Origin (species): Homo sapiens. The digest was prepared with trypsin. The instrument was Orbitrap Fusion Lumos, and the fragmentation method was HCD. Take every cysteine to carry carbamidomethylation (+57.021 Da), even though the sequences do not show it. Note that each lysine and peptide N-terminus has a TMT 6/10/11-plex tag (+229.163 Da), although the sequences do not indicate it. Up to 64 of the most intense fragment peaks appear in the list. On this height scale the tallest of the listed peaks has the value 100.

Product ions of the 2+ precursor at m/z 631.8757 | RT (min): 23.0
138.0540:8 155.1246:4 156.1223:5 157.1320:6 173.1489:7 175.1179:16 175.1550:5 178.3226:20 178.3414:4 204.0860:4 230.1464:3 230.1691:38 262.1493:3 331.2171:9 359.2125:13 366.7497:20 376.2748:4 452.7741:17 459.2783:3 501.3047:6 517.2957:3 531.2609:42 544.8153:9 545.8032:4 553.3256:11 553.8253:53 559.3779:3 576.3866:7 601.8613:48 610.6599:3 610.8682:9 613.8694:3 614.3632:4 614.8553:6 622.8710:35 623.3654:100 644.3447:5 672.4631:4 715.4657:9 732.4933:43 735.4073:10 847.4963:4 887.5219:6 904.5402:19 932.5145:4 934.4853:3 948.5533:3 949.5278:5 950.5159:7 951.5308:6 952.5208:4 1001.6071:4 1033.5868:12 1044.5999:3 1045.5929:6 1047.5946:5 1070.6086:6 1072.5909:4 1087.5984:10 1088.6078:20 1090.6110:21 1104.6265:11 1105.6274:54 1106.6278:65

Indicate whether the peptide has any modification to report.
None.

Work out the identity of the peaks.
175.1179 [y1]; 230.1691 [whole tag]; 262.1493 [y2]; 331.2171 [a1]; 359.2125 [b1]; 366.7497 [y4++]; 452.7741 [y6++]; 501.3047 [b5++]; 531.2609 [b3]; 544.8153 [b6++]; 622.8710 [precursor-H2O++]; 623.3654 [precursor-NH3++]; 644.3447 [b4]; 715.4657 [y4-NH3]; 732.4933 [y4]; 887.5219 [y6-NH3]; 904.5402 [y6]; 1001.6071 [b5]

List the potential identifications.
* EGDLKSR 85%
* other 15%

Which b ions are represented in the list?
b1, b3, b4, b5 and b6.

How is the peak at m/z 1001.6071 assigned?
The ion b5 accounts for m/z 1001.6071: the first 5 residues (EGDLK), charge 1+.

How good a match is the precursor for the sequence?
The calculated m/z is 631.8771, so the error is -2.2 ppm.